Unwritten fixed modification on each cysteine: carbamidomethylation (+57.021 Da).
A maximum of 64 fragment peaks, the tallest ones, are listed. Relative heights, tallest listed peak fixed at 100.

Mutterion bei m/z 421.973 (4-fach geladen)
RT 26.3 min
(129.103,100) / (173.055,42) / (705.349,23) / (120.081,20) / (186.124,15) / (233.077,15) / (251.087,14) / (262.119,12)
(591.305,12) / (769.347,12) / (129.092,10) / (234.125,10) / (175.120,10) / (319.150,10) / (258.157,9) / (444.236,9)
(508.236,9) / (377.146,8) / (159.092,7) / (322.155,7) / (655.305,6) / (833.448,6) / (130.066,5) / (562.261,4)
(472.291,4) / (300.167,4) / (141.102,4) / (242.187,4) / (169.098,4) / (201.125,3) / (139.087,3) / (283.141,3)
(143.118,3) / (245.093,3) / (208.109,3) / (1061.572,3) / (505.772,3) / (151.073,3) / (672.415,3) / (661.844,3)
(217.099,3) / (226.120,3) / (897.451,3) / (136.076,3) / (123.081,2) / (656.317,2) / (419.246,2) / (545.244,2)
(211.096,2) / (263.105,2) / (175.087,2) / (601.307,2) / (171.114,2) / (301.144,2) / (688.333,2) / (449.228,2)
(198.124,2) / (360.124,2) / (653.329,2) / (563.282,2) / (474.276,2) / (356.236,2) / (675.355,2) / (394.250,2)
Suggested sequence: IGKNFDLKNFWM[Oxidation]R
P(correct): 0.99
Calculated mass: 1683.8555 Da | Matched intensity: 32% | Backbone bonds with an ion: 9 of 12 | Taxon: Nitrospira moscoviensis
Labelled peaks:
(129.103,100) "?" / (173.055,42) "?" / (705.349,23) "y(5)-CH4SO" / (120.081,20) "Imm-F" / (186.124,15) "?" / (233.077,15) "?" / (251.087,14) "?" / (262.119,12) "?"
(591.305,12) "y(4)-CH4SO" / (769.347,12) "y(5)" / (129.092,10) "?" / (234.125,10) "?" / (175.120,10) "y(1)" / (319.150,10) "?" / (258.157,9) "y(2)-CH4SO" / (444.236,9) "y(3)-CH4SO"
(508.236,9) "y(3)" / (377.146,8) "?" / (159.092,7) "Imm-W" / (322.155,7) "y(2)" / (655.305,6) "y(4)" / (833.448,6) "y(6)-CH4SO" / (130.066,5) "?" / (562.261,4) "?"
(472.291,4) "?" / (300.167,4) "?" / (141.102,4) "b(3)-H2O^2+" / (242.187,4) "?" / (169.098,4) "?" / (201.125,3) "?" / (139.087,3) "?" / (283.141,3) "?"
(143.118,3) "a(2)" / (245.093,3) "?" / (208.109,3) "?" / (1061.572,3) "?" / (505.772,3) "y(7)^2+" / (151.073,3) "?" / (672.415,3) "?" / (661.844,3) "?"
(217.099,3) "?" / (226.120,3) "?" / (897.451,3) "y(6)" / (136.076,3) "?" / (123.081,2) "?" / (656.317,2) "?" / (419.246,2) "?" / (545.244,2) "?"
(211.096,2) "?" / (263.105,2) "?" / (175.087,2) "?" / (601.307,2) "?" / (171.114,2) "b(2)" / (301.144,2) "?" / (688.333,2) "?" / (449.228,2) "y(6)^2+"
(198.124,2) "b(4)-H2O^2+" / (360.124,2) "?" / (653.329,2) "?" / (563.282,2) "y(8)^2+" / (474.276,2) "?" / (356.236,2) "?" / (675.355,2) "b(6)" / (394.250,2) "?"

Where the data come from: The specimen is from Nitrospira moscoviensis. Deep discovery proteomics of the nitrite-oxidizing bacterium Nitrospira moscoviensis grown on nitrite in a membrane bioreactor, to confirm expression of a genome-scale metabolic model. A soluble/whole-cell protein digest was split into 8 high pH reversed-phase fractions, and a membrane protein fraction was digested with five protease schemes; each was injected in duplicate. Conditions of this sample: strain: M-1; genome: NZ_CP011801.1; material: cells; medium: NOB mineral salts medium with nitrite; setting: membrane bioreactor, steady state; extract: membrane protein fraction (DDM solubilised). Enzyme used for proteolysis: trypsin. What were the spectra measured on? Q Exactive.